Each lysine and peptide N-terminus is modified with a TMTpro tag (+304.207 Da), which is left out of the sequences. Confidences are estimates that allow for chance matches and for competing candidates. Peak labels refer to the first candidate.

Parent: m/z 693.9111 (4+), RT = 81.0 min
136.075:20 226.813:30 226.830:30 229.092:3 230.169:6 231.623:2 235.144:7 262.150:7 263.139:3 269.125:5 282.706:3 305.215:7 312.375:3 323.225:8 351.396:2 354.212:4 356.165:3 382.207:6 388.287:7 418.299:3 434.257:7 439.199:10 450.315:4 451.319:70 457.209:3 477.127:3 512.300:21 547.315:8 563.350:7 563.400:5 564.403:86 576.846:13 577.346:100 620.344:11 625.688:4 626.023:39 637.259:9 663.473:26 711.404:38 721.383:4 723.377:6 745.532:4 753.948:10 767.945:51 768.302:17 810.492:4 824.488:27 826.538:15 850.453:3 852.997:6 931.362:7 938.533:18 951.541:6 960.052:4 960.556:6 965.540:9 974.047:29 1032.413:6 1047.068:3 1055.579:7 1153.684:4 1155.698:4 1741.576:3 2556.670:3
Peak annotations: [(136.075, "immonium Y"), (229.092, "int(GNG)"), (235.144, "int(YV-CO)"), (263.139, "int(YV)"), (269.125, "int(PGN)"), (282.706, "y2^2"), (305.215, "whole tag"), (382.207, "int(PGNL)"), (434.257, "b1"), (451.319, "y1"), (564.403, "y2"), (577.346, "b4^2"), (663.473, "y3"), (711.404, "b7^2"), (721.383, "b3"), (767.945, "b8^2"), (824.488, "b9^2"), (826.538, "y4"), (852.997, "b10^2"), (938.533, "b12^2"), (965.540, "b13-NH3^2"), (974.047, "b13^2"), (1047.068, "b14-NH3^2"), (1055.579, "b14^2"), (1153.684, "b4")]
Putative peptide: EWTKPGNLIGNGAYVLK - almost certain, 99%
Modified residues: only the fixed ones; Monoisotopic mass: 2771.6156 Da; Order not shown by the fragments: W2-T3, P5-N7, N11-G12

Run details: Digestion: trypsin. Run on Orbitrap Fusion Lumos.